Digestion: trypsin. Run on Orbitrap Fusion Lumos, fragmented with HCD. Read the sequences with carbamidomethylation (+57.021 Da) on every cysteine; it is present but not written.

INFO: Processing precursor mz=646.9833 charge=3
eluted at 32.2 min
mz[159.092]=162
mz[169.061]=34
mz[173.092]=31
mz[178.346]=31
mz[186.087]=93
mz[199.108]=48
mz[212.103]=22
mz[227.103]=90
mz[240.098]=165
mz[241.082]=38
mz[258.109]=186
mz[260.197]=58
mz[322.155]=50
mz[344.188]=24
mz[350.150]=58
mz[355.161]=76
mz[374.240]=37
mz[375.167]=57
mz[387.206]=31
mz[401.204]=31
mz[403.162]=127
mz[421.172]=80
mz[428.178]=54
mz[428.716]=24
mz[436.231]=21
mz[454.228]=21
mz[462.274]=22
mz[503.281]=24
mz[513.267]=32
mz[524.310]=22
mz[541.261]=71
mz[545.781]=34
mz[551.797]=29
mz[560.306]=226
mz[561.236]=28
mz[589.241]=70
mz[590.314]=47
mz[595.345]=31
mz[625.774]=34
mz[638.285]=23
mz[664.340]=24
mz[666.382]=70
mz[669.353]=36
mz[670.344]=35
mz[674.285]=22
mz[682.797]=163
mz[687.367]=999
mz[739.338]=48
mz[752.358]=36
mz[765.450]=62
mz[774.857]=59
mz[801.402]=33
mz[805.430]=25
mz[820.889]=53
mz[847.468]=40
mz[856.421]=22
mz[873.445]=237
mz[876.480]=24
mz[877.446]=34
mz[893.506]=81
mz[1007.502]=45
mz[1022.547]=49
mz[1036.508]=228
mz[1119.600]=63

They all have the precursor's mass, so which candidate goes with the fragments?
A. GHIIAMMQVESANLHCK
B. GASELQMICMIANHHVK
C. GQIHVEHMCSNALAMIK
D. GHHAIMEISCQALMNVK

Answer: C

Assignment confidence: 99%
Fragment assignments: 169.061 b2-NH3, 186.087 b2, 260.197 y2, 401.204 b7++, 436.231 b4, 462.274 y4, 664.340 b6, 674.285 b12-NH3++, 682.797 b12++, 739.338 b13++, 752.358 y13++, 774.857 b14++, 801.402 b7, 820.889 y14++, 847.468 y8, 1007.502 y9
Probably mixed in: ATPEQVAAYTLK (2+, m/z 646.35): 173.092 b2, 524.310 y4, 595.345 y5, 666.382 y6, 765.450 y7, 893.506 y8, 1022.547 y9, 1119.600 y10